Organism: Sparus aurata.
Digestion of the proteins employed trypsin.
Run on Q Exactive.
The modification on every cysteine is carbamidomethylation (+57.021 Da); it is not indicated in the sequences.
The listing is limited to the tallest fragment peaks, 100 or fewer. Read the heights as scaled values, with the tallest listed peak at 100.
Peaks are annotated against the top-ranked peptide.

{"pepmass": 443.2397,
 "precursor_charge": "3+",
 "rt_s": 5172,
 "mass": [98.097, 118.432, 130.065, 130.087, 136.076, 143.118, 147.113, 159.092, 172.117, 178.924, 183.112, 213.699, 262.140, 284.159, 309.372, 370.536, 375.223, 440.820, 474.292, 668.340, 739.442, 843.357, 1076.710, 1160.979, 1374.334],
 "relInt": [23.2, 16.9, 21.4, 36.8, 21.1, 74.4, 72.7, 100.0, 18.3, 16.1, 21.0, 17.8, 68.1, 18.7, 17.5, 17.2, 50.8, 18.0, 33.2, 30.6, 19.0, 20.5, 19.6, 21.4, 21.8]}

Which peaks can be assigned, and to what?
mz,ion
130.087,y1-NH3
147.113,y1
159.092,Imm-W
262.140,y2
375.223,y3
474.292,y4
668.340,b6

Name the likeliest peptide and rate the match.
SSFKFAWVLDK (confident)

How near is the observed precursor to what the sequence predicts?
Theory gives m/z 443.2397; the error is then 0.0 ppm.